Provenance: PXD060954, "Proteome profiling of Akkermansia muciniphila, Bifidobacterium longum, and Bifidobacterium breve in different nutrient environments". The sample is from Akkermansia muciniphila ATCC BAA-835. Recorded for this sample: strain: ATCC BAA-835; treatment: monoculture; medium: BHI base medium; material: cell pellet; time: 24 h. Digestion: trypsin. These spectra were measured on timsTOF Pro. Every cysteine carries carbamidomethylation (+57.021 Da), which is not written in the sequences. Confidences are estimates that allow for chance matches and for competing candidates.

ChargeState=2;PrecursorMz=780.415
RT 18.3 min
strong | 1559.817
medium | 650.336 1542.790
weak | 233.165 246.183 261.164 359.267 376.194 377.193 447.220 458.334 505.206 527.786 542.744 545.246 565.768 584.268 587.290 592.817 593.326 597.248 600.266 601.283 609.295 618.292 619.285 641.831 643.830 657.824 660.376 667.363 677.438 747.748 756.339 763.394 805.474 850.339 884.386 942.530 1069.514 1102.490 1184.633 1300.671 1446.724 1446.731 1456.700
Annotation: y(2)+ at 246.183, y(3)+ at 359.267, y(4)+ at 458.334, y(7)+ at 805.474, y(8)+ at 942.530, y(10)+ at 1184.633, y(10)++ at 592.817, y(11)++ at 650.336, y(12)+ at 1446.731, b(2)+ at 261.164, b(3)+ at 376.194, b(5)+ at 618.292, b(7)+ at 884.386, b(9)+ at 1102.490, b(10)++ at 601.283, b(11)++ at 657.824, y(11)-NH3++ at 641.831, b(5)-H2O+ at 600.266, b(9)-H2O++ at 542.744, a(2)+ at 233.165, prec+ at 1559.817, int EFAV at 447.220, int FDNQ at 505.206
Leading candidate: IFDNQHEFAVLVK
Assignment confidence: almost certain, 99%
Could also be: none
Modifications: none; Molecular formula: C73H110N18O20; Calculated mass: 1558.8144 Da; Bond coverage: 9 of 12; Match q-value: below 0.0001; Source protein: Tetratricopeptide repeat protein (Amuc_0965, B2UQR2); Protein positions: 488-500; Protein's organism: Akkermansia muciniphila